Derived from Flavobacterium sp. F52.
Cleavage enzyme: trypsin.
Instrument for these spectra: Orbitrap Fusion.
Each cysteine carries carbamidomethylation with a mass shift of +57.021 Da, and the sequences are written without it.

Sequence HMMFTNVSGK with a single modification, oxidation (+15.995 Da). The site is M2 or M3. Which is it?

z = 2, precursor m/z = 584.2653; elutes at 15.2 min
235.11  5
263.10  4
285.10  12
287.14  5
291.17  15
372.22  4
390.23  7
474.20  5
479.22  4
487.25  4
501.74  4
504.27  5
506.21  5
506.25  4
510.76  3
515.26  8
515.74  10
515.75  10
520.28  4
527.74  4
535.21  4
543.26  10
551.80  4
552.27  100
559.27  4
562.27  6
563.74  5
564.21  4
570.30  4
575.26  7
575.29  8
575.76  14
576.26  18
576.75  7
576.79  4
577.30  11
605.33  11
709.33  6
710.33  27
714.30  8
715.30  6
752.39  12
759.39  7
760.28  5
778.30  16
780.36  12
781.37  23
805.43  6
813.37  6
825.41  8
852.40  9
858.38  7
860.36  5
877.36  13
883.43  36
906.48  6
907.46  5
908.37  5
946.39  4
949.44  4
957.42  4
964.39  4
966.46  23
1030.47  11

Site assignment: M2 (HM[Oxidation]MFTNVSGK). Modification at M2 explains b2 at 285.10 and y8 at 883.43; modification at M3 does not.

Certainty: secure
Annotated peaks: 285.10 -> b2, 291.17 -> y3, 372.22 -> y4-H2O, 390.23 -> y4, 474.20 -> b8-NH3²⁺, 487.25 -> y5-NH3, 504.27 -> y5, 515.74 -> y9²⁺, 552.27 -> prec-CH4SO²⁺, 575.26 -> prec-H2O²⁺, 575.76 -> prec-NH3²⁺, 605.33 -> y6, 714.30 -> b6-CH4SO, 752.39 -> y7, 760.28 -> b6-H2O, 778.30 -> b6, 813.37 -> b7-CH4SO, 860.36 -> b7-NH3, 877.36 -> b7, 883.43 -> y8, 946.39 -> b8-H2O, 957.42 -> b9-CH4SO, 964.39 -> b8, 1030.47 -> y9